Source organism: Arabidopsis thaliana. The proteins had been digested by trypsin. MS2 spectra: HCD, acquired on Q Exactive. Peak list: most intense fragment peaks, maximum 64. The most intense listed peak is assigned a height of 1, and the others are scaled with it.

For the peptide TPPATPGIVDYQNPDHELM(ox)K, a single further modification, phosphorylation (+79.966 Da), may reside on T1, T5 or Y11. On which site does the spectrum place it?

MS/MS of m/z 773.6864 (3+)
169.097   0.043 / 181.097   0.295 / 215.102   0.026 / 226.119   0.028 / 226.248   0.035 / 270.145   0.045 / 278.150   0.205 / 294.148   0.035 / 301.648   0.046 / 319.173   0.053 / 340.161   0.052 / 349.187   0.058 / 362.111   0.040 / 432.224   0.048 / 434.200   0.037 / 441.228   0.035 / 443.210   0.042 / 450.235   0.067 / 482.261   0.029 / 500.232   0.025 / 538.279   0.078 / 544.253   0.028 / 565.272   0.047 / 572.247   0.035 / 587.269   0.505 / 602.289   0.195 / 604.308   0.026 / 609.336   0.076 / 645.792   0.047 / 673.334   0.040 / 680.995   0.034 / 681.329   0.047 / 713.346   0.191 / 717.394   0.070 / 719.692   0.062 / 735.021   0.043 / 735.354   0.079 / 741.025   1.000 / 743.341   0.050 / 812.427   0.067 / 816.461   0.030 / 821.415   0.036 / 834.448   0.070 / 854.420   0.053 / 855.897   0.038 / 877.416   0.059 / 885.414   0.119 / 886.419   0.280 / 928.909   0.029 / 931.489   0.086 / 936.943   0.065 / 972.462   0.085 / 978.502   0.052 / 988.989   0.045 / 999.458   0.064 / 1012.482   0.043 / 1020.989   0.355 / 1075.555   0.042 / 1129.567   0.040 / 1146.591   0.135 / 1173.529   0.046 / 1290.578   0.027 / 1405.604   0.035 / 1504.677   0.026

The observation of y16++ at 936.943, y17++ at 972.462 and y18++ at 1020.989 is consistent with T1 and inconsistent with T5. Supporting ion data: y15++ at 886.419, y17++ at 972.462 and y18++ at 1020.989. Fit: T1, not Y11. Site: T1. Peptide: T(ph)PPATPGIVDYQNPDHELM(ox)K.

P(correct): 99%
Fragment ions: 169.097 PA internal, 181.097 b2-H3PO4, 215.102 VD internal, 270.145 PAT internal, 278.150 b3-H3PO4, 294.148 y2, 340.161 QNP internal, 349.187 b4-H3PO4, 443.210 y7++, 450.235 b5-H3PO4, 482.261 PGIVD internal, 500.232 y8++, 604.308 b7-H3PO4, 609.336 y5-CH4SO, 645.792 y10++, 673.334 y5, 680.995 y18+++, 681.329 y18+++ isotope, 713.346 y19+++, 717.394 b8-H3PO4, 741.025 prec-H3PO4+++, 816.461 b9-H3PO4, 821.415 y7-CH4SO, 854.420 y15-CH4SO++, 877.416 y15-H2O++, 885.414 y7, 886.419 y15++, 931.489 b10-H3PO4, 936.943 y16++, 972.462 y17++, 988.989 y18-CH4SO++, 999.458 y8, 1012.482 y18-NH3++, 1020.989 y18++, 1290.578 y10, 1405.604 y11, 1504.677 y12